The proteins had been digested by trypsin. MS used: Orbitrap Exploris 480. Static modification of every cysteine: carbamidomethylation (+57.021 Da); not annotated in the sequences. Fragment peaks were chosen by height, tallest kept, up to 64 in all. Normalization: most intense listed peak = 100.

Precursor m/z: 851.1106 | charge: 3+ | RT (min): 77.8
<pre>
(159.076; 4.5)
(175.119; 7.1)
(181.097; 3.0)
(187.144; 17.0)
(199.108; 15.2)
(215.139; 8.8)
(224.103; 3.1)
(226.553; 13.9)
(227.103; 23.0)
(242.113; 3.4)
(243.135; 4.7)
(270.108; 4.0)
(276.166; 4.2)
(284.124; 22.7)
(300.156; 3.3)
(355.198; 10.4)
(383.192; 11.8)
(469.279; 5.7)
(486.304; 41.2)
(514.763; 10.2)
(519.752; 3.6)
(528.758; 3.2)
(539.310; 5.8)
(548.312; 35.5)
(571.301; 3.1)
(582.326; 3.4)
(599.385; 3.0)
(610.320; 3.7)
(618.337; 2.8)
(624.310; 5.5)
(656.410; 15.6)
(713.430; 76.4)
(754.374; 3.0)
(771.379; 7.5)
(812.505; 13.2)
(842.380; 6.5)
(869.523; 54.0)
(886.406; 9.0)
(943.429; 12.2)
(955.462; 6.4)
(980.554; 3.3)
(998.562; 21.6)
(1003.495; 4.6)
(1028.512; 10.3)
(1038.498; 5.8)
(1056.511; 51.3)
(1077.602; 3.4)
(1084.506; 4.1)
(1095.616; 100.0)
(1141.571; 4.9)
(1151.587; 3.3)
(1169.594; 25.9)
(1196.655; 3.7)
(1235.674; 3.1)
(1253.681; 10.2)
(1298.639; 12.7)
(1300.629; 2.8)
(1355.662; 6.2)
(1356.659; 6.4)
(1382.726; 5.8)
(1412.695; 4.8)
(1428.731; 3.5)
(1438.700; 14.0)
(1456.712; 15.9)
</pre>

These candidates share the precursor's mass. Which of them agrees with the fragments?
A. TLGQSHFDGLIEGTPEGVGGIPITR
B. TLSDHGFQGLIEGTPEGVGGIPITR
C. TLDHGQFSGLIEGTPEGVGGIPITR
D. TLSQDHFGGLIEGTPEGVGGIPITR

Candidate A: TLGQSHFDGLIEGTPEGVGGIPITR.

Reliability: near certain
Matched peaks:
159.076 internal GT
175.119 y1
181.097 internal TP-H2O
187.144 a2
199.108 internal TP
215.139 b2
227.103 internal PE
243.135 internal IE
276.166 y2
284.124 internal PEG
300.156 internal IEG
383.192 b4-NH3
469.279 y4-NH3
486.304 y4
519.752 b10-H2O^2
528.758 b10^2
539.310 y11-H2O^2
548.312 y11^2
599.385 y5
618.337 y13-H2O^2
624.310 b6
656.410 y6
713.430 y7
771.379 b7
812.505 y8
869.523 y9
886.406 b8
943.429 b9
980.554 y10-H2O
998.562 y10
1028.512 a10
1038.498 b10-H2O
1056.511 b10
1077.602 y11-H2O
1095.616 y11
1151.587 b11-H2O
1169.594 b11
1196.655 y12
1235.674 y13-H2O
1253.681 y13
1298.639 b12
1355.662 b13
1356.659 b13+i
1382.726 y14
1438.700 b14-H2O
1456.712 b14